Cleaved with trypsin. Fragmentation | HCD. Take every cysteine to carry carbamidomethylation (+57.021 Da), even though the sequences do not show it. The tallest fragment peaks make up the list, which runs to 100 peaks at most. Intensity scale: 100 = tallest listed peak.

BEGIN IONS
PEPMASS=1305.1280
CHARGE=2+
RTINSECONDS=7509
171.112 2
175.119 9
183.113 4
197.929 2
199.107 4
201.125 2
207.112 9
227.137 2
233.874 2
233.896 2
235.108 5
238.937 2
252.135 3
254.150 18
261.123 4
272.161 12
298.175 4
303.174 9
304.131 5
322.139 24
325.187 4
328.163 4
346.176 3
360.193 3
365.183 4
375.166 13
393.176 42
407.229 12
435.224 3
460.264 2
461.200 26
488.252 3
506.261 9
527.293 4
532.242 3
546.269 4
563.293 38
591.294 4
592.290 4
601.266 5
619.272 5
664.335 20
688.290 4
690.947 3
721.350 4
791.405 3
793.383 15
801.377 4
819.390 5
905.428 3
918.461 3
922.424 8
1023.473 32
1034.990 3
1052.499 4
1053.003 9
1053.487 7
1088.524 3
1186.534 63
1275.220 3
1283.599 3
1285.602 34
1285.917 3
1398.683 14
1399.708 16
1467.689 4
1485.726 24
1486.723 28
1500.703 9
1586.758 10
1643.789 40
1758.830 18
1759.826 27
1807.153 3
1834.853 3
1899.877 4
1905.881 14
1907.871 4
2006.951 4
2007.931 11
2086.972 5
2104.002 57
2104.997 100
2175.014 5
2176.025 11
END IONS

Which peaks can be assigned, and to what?
175.119: y(1) +R, 303.174: y(3) +GA, 563.293: y(5) +PY, 664.335: y(6) +T, 793.383: y(7) +E, 922.424: y(8) +E, 1186.534: y(10) +YT, 1285.602: y(11) +V, 1398.683: y(12) +L, 1485.726: y(13) +S, 1643.789: y(15) +GT, 1758.830: y(16) +D, 1905.881: y(17) +F, 2006.951: y(18) +T, 2104.002: y(19) +P, 1052.499: y(19)++, 2175.014: y(20) +A, 201.125: b(2) +IS, 272.161: b(3) +A, 435.224: b(4) +Y, 506.261: b(5) +A, 1023.473: b(10), 1586.758: b(15), 546.269: y(5)-NH3, 1467.689: y(13)-H2O, 2086.972: y(19)-NH3, 183.113: b(2)-H2O, 254.150: b(3)-H2O, 488.252: b(5)-H2O, 407.229: a(4), 171.112: internal-PT-CO, 199.107: internal-PT, 207.112: internal-AY-CO, 235.108: internal-AY, 261.123: internal-PY, 304.131: internal-SAY-H2O, 322.139: internal-SAY, 328.163: internal-PTF-H2O, 346.176: internal-PTF, 393.176: internal-SAYA, 461.200: internal-PTFD, 619.272: internal-PTFDGT, 1053.003: y(19)++ iso1, 1486.723: y(13) iso1, 1759.826: y(16) iso1, 2104.997: y(19) iso1, 2176.025: y(20) iso1

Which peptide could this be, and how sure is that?
ISAYAPTFDGTSLVYTEETPYGAR
Match confidence: firm